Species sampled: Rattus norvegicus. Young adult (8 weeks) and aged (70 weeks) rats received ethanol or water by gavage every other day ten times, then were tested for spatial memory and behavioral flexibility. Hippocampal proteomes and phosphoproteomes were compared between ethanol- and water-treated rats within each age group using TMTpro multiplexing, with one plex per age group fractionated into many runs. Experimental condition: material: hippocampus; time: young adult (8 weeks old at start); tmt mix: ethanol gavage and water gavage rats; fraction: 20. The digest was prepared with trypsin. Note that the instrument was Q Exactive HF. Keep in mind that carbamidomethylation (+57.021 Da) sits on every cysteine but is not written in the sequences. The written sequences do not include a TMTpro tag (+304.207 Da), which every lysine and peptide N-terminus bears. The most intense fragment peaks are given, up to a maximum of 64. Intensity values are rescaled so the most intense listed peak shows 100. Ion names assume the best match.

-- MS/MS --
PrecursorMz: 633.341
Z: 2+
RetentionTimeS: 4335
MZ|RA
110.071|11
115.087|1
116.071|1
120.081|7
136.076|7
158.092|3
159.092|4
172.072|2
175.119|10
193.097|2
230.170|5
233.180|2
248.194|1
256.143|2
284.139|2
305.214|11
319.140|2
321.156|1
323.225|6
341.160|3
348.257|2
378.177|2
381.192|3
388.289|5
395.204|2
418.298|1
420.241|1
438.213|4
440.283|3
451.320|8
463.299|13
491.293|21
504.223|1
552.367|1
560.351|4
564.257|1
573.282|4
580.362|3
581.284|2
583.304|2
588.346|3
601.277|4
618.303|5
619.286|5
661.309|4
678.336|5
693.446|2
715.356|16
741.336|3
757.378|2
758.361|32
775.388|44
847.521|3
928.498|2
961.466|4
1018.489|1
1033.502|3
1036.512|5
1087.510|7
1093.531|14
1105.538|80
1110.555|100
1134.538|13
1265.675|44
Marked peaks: 136.076 is imm(Y), 158.092 is y1-NH3+, 159.092 is imm(W), 175.119 is y1+, 305.214 is cleaved tag, 321.156 is y2-NH3+, 341.160 is internal PWG, 378.177 is y3-NH3+, 381.192 is internal PPW, 395.204 is y3+, 438.213 is internal PPWG, 463.299 is a1+, 491.293 is b1+, 504.223 is internal PWGY, 560.351 is a2+, 564.257 is y4-NH3+, 581.284 is y4+, 588.346 is b2+, 601.277 is internal PPWGY, 661.309 is y5-NH3+, 678.336 is y5+, 758.361 is y6-NH3+, 775.388 is y6+, 928.498 is b5+, 1265.675 is prec+
Assignment: WPPWGYR
Reliability: near certain
Modified residues: only the fixed ones | Molecular formula: C57[13C]7H85N13[15N]2O12 | Theoretical neutral mass: 1264.6678 Da | Intensity explained: 41% | Cleavages seen: 6 of 6 | Measured neutral mass: 1264.667 Da